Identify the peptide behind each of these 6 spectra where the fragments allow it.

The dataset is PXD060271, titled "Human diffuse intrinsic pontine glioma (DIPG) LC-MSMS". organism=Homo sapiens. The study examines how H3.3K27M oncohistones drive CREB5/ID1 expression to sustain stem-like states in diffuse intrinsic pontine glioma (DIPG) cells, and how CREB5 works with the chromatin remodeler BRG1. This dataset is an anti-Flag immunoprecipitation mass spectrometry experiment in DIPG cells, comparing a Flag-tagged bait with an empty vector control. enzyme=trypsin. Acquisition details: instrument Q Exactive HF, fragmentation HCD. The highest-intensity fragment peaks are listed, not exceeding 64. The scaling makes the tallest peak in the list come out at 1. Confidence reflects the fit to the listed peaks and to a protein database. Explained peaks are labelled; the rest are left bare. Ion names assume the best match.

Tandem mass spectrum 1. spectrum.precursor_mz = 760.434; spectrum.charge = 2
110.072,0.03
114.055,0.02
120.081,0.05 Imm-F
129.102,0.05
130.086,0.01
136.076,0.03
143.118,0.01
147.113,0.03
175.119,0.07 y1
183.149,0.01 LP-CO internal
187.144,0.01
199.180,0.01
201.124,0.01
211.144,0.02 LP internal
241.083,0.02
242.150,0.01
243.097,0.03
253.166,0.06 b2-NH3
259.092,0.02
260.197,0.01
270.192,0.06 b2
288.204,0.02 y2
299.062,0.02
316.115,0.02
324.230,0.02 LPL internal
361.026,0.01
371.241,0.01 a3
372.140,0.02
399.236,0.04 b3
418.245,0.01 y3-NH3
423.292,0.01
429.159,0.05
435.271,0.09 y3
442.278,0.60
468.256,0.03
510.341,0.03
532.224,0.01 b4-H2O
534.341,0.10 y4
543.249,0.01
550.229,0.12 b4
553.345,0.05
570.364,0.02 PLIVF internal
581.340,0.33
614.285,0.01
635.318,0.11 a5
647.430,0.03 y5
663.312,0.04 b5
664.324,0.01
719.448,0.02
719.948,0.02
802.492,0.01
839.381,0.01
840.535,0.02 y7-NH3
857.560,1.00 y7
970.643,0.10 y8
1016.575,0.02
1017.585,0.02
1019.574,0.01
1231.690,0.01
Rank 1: LREC[Trioxidation]LPLIVFLR - 90%
PTMs: trioxidation on C4

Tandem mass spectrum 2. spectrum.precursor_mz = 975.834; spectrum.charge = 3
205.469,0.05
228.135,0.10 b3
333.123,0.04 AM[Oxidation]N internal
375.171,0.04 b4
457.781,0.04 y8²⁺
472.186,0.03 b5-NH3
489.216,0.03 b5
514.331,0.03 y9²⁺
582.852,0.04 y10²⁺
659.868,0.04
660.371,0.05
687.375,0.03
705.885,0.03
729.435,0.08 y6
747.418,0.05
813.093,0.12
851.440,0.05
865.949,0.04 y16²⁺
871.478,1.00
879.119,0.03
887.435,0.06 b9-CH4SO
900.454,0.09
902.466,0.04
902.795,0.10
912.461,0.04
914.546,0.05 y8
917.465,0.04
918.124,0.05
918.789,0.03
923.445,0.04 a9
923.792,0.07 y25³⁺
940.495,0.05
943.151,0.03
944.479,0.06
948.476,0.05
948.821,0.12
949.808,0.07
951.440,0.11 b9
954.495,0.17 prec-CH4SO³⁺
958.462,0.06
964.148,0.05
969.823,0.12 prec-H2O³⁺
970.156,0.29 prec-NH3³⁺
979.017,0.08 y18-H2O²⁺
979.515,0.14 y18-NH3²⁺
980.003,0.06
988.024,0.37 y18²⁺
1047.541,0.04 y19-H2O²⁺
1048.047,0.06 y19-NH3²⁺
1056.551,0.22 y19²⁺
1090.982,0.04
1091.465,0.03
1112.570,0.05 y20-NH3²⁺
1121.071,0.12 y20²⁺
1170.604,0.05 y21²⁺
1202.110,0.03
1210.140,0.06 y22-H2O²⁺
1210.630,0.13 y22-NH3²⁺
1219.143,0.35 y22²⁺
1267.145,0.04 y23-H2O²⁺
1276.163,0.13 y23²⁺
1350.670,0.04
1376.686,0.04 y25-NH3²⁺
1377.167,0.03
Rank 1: GVAM[Oxidation]NPVEHPFGGGNH[Oxidation]QHIGKPSTIRR - 20%; or GVAM[Oxidation]NPVEHP[Oxidation]FGGGNHQHIGKPSTIRR - 15%

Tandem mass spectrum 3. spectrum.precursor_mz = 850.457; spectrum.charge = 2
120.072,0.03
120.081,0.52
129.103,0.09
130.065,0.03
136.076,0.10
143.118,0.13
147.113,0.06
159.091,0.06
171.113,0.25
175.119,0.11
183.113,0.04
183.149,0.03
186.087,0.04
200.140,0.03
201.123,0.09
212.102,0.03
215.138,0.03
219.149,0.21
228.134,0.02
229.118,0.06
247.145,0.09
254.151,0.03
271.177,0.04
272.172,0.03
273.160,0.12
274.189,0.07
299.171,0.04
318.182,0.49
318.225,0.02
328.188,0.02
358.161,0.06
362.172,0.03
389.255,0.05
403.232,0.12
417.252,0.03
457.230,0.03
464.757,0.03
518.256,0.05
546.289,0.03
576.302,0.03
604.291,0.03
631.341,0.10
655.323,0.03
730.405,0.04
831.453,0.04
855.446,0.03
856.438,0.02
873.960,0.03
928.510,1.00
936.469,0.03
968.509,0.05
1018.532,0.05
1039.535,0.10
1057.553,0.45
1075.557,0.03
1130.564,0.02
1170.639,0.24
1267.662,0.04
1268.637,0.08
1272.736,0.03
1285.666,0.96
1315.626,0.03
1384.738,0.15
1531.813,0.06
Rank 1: unknown

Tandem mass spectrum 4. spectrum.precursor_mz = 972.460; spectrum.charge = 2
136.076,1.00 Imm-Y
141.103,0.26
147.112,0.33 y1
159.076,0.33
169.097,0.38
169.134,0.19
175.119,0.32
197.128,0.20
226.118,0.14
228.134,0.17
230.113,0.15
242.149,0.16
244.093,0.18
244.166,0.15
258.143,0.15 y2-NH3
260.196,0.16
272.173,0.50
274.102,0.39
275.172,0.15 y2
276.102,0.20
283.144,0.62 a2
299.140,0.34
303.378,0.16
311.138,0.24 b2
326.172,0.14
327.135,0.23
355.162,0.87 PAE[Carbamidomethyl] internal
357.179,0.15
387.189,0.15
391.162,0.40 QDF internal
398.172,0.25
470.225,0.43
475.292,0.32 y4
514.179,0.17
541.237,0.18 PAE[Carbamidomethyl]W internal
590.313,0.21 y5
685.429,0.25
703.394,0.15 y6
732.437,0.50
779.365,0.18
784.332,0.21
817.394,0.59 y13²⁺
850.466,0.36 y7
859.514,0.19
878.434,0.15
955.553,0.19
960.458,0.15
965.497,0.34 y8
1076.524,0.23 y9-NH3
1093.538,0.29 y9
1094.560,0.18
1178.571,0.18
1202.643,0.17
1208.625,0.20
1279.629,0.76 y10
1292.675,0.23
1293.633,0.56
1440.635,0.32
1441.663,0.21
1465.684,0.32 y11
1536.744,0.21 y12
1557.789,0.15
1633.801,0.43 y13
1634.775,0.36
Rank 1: FYPAE[Carbamidomethyl]WQDFLDSLQK - 90%
PTMs: carbamidomethylation on E5
Taxon: Homo sapiens

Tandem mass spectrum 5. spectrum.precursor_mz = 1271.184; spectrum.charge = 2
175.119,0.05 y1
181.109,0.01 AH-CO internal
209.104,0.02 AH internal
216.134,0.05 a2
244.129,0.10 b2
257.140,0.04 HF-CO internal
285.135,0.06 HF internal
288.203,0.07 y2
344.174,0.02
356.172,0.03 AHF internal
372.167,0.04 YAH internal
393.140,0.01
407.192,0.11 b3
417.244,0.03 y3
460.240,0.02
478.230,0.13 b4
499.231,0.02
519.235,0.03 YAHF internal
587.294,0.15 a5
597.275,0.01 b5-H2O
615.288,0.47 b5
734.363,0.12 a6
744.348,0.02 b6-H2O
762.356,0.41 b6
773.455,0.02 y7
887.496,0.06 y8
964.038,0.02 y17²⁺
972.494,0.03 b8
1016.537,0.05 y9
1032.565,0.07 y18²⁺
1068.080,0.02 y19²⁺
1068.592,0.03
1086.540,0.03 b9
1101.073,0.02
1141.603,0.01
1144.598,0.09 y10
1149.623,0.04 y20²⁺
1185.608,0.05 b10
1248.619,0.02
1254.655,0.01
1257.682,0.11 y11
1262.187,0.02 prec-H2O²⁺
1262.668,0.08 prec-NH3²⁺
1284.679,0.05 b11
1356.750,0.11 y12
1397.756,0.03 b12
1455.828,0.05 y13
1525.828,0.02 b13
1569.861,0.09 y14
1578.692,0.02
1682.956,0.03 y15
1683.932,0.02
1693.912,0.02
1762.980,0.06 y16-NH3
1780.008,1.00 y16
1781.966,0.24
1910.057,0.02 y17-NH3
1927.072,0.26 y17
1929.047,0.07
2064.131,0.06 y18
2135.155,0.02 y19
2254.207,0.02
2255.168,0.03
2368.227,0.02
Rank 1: [Carbamidomethyl]-SVYAHFPINVVIQENGSLVEIR - 75%

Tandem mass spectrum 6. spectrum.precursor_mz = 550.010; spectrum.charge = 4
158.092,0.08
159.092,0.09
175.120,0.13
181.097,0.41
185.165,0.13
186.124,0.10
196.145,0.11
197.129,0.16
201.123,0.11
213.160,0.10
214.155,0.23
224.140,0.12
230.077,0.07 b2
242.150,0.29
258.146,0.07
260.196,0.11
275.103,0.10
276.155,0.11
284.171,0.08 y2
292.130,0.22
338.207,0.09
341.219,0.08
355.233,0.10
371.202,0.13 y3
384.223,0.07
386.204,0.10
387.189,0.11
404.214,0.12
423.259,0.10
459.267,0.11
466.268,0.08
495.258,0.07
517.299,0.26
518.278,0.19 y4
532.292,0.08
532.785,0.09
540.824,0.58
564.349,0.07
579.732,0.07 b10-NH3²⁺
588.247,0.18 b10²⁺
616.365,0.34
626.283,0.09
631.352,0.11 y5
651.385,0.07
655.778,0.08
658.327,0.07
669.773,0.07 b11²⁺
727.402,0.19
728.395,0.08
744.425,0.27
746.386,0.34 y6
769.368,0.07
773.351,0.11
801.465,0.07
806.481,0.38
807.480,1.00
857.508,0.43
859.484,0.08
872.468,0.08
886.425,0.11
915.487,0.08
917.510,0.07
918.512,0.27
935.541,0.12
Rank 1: [Carbamidomethyl]-GDSKKDDEENYLDLFSHK - 20%; or GD[Carbamidomethyl]SKKDDEENYLDLFSHK - 5%